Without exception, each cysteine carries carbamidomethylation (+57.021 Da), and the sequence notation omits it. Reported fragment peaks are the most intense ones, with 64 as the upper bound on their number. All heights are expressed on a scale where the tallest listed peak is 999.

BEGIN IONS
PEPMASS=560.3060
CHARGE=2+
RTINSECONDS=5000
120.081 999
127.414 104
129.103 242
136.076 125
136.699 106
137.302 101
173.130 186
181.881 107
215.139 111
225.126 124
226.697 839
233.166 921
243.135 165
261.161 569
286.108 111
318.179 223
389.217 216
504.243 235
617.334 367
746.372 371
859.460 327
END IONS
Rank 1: LFLEDQLKN - 95%
PTMs: none
Calculated monoisotopic mass: 1118.5972 Da
Mass error: +0.2 ppm
Matched intensity: 57%
Bonds covered: 4 of 8
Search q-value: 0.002
From protein: Nesprin-2 (SYNE2, Q8WXH0)
Species: Homo sapiens
Specificity: one end was not made by the enzyme
Residues whose order the peaks leave open: L1-F2, L3-E4, D5-Q6, K8-N9
Peak annotations: 120.081: imm. F | 233.166: a(2) | 243.135: y(4)-NH3(2+) | 261.161: b(2) | 617.334: y(5) | 746.372: b(6) | 859.460: b(7)

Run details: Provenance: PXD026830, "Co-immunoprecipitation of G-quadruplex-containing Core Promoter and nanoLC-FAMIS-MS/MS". Organism(s): Homo sapiens. The sample: strain: HEK293T; material: nuclear extract; extract: pull-down with biotinylated G4-containing core promoter DNA; treatment: vehicle (DMSO). Enzyme: trypsin. Acquisition: HCD on Orbitrap Exploris 480.